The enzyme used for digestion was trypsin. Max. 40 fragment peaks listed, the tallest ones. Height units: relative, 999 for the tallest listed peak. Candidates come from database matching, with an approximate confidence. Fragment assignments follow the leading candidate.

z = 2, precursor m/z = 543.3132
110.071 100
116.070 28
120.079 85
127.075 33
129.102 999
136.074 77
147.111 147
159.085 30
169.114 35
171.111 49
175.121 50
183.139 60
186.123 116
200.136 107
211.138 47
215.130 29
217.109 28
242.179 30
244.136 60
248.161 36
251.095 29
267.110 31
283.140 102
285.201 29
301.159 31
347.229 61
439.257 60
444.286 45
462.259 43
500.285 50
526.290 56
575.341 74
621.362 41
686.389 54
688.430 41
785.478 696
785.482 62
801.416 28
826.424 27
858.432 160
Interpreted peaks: y1 (147.111) | y2 (248.161) | y3 (347.229) | y4 (462.259) | y5 (575.341) | b2 (186.123) | y1-H2O (129.102)
Ranked matches: {"GKPEVIDVTK": "fairly high, 90%"}
Modified residues: none; Precursor mass error: -0.9 ppm; Bonds covered: 6 of 9; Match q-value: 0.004; Peptide ends: one end was not made by the enzyme; Order taken from the database: G1-K2, P3-V5